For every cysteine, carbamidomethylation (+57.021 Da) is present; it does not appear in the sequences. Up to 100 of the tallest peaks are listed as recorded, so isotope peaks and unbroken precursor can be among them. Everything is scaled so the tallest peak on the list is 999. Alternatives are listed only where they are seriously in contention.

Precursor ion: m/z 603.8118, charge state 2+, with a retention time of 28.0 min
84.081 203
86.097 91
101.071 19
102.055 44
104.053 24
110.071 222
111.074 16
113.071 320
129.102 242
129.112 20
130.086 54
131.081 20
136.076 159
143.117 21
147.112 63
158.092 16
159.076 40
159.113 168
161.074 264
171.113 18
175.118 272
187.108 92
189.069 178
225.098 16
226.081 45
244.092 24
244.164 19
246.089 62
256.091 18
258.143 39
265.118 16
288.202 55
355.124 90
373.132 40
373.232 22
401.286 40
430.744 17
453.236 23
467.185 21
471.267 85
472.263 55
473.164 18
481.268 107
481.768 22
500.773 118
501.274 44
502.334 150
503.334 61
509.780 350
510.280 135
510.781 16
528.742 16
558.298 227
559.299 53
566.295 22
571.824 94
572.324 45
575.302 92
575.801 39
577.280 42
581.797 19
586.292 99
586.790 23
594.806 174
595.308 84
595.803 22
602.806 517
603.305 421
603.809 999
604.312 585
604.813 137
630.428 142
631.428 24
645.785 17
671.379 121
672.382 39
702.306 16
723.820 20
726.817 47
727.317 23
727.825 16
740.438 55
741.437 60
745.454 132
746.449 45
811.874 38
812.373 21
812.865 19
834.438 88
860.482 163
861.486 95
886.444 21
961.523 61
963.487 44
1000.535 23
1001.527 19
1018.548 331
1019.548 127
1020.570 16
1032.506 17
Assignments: imm(K-NH3) at 84.081 | imm(L/I) at 86.097 | imm(M) at 104.053 | imm(R) at 129.112 | int GT-CO at 131.081 | y1-NH3 at 158.092 | int GT at 159.076 | a2 at 161.074 | y1 at 175.118 | b2 at 189.069 | b3 at 246.089 | y2 at 288.202 | y6++ at 373.232 | y3 at 401.286 | y7++ at 430.744 | y8-H2O++ at 472.263 | y8++ at 481.268 | y8++ M+1 at 481.768 | y9-H2O++ at 500.773 | y9-H2O++ M+1 at 501.274 | y4 at 502.334 | y4 M+1 at 503.334 | y9++ at 509.780 | y9++ M+1 at 510.280 | y9++ M+2 at 510.781 | y10-H2O++ at 566.295 | y10++ at 575.302 | y10++ M+1 at 575.801 | precursor-H2O++ at 594.806 | precursor-H2O++ M+1 at 595.308 | precursor++ at 603.809 | precursor++ M+1 at 604.312 | precursor++ M+2 at 604.813 | y5 at 630.428 | y5 M+1 at 631.428 | y6 at 745.454 | y7 at 860.482 | y7 M+1 at 861.486 | y8 at 961.523 | y9-H2O at 1000.535 | y9 at 1018.548 | y9 M+1 at 1019.548 | b10 at 1032.506
Top candidate: GMGTDDKTLIR
Estimated confidence: confident, 99%
Formula: C49H87N15O18S | Precursor mass error: +1.3 ppm | Intensity explained: 57% | Bonds covered: 10 of 10 | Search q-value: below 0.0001 | Protein match: Annexin (100113566, A0A7M7ITC4) | Protein positions: 268-278 | Neutral mass: 1205.609 Da

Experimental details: The sample material stems from Nasonia vitripennis. Protein cleavage by trypsin. Data were collected on Q Exactive HF.